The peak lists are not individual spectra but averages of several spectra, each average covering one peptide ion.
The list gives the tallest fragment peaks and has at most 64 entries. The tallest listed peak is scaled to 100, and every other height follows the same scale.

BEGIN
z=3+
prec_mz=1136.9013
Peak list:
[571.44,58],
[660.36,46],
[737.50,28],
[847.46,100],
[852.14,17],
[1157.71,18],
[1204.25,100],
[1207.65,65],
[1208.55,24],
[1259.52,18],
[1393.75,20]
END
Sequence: WTSTAIITQPDVGQIAGYNNAM[+15.9949]NVIYGQAAPK
Probability: 0.60
Other possibilities: something unlisted - 0.40
Annotated peaks:
y6: 571.44
y8: 847.46
y11: 1207.65
y23++: 1204.25
b6: 660.36
y24-H2O++ or y24-NH3++: 1259.52
y11 13C: 1208.55

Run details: Taxon: Escherichia coli. Peptides were fragmented with HCD. Fragment m/z values are accurate only to about 0.5.